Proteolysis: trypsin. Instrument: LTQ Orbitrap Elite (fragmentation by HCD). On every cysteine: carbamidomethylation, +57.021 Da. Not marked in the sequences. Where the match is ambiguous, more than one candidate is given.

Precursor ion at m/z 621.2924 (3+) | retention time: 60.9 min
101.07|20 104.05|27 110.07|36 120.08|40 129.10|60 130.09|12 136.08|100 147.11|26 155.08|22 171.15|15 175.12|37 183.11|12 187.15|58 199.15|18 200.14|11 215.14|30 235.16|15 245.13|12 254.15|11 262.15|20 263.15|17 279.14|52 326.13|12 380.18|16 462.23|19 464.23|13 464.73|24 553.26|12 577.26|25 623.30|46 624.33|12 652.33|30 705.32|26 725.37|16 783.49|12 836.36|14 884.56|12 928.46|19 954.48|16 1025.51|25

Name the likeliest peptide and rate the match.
{"MGHINVVTSSMQDAESR": "99%"}

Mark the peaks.
y1 (175.12), y2 (262.15), y4 (462.23), y5 (577.26), y6 (705.32), y7 (836.36), b3 (326.13), b5 (553.26), b6 (652.33), a6 (624.33), imm(Q) (101.07), imm(M) (104.05), imm(H) (110.07)